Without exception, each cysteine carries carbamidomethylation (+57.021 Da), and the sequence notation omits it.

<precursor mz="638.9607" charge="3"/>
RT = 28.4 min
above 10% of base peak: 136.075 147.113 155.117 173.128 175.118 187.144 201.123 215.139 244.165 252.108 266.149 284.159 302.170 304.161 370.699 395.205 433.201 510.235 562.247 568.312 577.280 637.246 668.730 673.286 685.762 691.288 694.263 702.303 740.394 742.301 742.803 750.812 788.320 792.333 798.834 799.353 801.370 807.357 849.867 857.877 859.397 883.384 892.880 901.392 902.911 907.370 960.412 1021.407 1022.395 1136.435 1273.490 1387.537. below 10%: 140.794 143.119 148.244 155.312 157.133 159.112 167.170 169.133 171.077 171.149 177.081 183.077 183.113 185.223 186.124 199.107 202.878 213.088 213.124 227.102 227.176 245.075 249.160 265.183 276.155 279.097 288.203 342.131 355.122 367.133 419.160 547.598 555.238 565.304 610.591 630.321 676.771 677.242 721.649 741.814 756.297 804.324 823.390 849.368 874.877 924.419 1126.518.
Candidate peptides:
1. LSTLLNHN[Deamidated]NDTEEEER, probability 0.70
2. LSTLLNHNN[Deamidated]DTEEEER, probability 0.25
The site of the modification is ambiguous.
Fragment ions under the best match:
| m/z | ion |
|---|---|
| 175.118 | y1 |
| 304.161 | y2 |
| 433.201 | y3 |
| 562.247 | y4 |
| 691.288 | y5 |
| 792.333 | y6 |
| 907.370 | y7 |
| 1021.407 | y8 |
| 1136.435 | y9 |
| 1273.490 | y10 |
| 637.246 | y10^2 |
| 1387.537 | y11 |
| 694.263 | y11^2 |
| 750.812 | y12^2 |
| 807.357 | y13^2 |
| 857.877 | y14^2 |
| 901.392 | y15^2 |
| 201.123 | b2 |
| 302.170 | b3 |
| 673.286 | y5-H2O |
| 685.762 | y11-NH3^2 |
| 741.814 | y12-H2O^2 |
| 742.301 | y12-NH3^2 |
| 798.834 | y13-NH3^2 |
| 849.368 | y14-NH3^2 |
| 892.880 | y15-NH3^2 |
| 183.113 | b2-H2O |
| 284.159 | b3-H2O |
| 173.128 | a2 |
| 187.144 | internal TL-CO |
| 215.139 | internal TL |
| 227.176 | internal LL |
| 252.108 | internal NH |
| 367.133 | internal NHN[Deamidated] |
| 742.803 | y12-NH3^2+i |

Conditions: Material from Homo sapiens was analysed. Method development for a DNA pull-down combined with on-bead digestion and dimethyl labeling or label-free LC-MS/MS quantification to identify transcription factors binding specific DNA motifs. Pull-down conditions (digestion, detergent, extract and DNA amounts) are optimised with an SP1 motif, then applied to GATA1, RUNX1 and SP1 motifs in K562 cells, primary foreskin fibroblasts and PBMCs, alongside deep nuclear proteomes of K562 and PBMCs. Sample conditions: strain: K562; treatment: none (nuclear proteome); extract: nuclear extract, FASP digest; method: label-free, SAX fractionation; fraction: SAX pH 3. The proteins underwent trypsin digestion. Which fragmentation method? HCD.